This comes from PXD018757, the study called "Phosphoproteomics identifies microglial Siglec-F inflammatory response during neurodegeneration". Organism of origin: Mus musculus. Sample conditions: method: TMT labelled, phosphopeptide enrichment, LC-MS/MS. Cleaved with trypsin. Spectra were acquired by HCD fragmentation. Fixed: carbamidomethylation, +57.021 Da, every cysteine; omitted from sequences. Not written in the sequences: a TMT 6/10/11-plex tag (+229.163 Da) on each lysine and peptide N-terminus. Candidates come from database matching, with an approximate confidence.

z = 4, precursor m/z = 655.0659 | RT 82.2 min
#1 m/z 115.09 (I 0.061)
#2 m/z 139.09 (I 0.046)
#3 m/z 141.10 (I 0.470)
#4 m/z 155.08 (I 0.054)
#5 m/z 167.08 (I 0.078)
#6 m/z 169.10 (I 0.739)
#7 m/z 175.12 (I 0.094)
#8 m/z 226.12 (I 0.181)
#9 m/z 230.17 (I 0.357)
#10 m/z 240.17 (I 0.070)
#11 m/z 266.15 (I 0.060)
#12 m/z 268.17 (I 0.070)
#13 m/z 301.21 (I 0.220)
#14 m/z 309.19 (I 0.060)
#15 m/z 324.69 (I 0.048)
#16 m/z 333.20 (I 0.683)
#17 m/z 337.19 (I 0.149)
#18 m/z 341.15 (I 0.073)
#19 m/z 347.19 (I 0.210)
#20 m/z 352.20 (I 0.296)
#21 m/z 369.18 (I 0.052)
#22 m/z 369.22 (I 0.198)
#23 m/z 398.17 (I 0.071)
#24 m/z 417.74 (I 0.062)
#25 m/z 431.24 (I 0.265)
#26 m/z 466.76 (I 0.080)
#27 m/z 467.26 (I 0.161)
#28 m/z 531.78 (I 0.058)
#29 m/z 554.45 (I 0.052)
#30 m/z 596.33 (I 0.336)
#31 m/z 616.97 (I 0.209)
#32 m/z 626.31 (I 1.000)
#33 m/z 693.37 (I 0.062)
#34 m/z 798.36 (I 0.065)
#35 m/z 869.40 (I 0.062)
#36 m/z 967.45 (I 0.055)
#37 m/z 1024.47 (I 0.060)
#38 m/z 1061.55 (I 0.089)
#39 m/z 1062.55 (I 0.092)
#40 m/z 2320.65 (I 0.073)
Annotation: y1+ +R (175.12); y3+ +PP (369.22); y5+ +PC (626.31); y7+ +GD (798.36); y8+ +A (869.40); b1+ +A (301.21); y3-NH3+ (352.20); b4-H3PO4+ (596.33); b5-H3PO4+ (693.37); b9-H3PO4+ (1061.55); internal GPA (226.12); internal PPA (266.15); internal PAV (268.17); internal PPAA (337.19); internal PAGD (341.15); internal PAAE (369.18); tag ion (230.17); b9-H3PO4+ isotope (1062.55)
ID: APES(+79.97)PPAAEPAPAVGPAGDPCPPR
Confidence: 90%
Modifications: phosphorylation on S4
Molecular formula: C108[13C]4H175N29[15N]O38PS
Monoisotopic mass: 2616.2246 Da
Error: +3.8 ppm
Intensity explained: 49%
Bonds covered: 6 of 23
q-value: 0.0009
Protein: Polymerase (RNA) II (DNA directed) polypeptide M (Polr2m, A0A3B2WBC6)
Protein's organism: Mus musculus
Residues whose order the peaks leave open: P2-P16, G18-D19, P20-C21